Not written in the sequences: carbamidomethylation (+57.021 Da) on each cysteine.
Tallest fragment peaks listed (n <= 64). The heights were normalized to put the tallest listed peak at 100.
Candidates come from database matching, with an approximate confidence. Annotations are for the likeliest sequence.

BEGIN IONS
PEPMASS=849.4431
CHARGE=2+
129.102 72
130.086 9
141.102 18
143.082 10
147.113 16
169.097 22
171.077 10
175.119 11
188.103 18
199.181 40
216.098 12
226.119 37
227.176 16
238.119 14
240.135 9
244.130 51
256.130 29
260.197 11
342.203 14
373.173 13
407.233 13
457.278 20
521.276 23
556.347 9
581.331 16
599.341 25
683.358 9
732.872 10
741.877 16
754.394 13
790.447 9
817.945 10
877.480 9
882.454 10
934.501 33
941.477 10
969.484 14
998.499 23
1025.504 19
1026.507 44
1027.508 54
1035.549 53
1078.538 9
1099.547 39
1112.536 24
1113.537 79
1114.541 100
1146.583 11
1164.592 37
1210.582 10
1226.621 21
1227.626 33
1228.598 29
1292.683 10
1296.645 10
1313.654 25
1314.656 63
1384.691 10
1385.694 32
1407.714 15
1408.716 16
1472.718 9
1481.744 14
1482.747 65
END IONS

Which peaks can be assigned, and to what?
| m/z | ion |
|---|---|
| 129.102 | y1-H2O |
| 130.086 | y1-NH3 |
| 147.113 | y1 |
| 199.181 | a2 |
| 227.176 | b2 |
| 260.197 | y2 |
| 342.203 | b3 |
| 373.173 | internal-DKE |
| 407.233 | y3 |
| 457.278 | y4-CH4SO |
| 521.276 | y4 |
| 556.347 | y5-CH4SO |
| 581.331 | b5-H2O |
| 599.341 | b5 |
| 683.358 | b6-NH3 |
| 790.447 | y7-CH4SO |
| 877.480 | y8-CH4SO |
| 934.501 | y9-CH4SO |
| 941.477 | y8 |
| 998.499 | y9 |
| 1035.549 | y10-CH4SO |
| 1078.538 | b10 |
| 1099.547 | y10 |
| 1164.592 | y11-CH4SO |
| 1210.582 | y11-H2O |
| 1228.598 | y11 |
| 1292.683 | y12-CH4SO |
| 1407.714 | y13-CH4SO |
| 1408.716 | y13-CH4SO 13C |

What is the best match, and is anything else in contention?
ILDKETGSSFVNM[Oxidation]IK
Posterior probability: 99%
Also possible: none close

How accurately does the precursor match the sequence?
Since the calculated m/z is 849.4426, the error works out to +0.6 ppm.

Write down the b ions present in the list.
b2, b3, b5 and b10.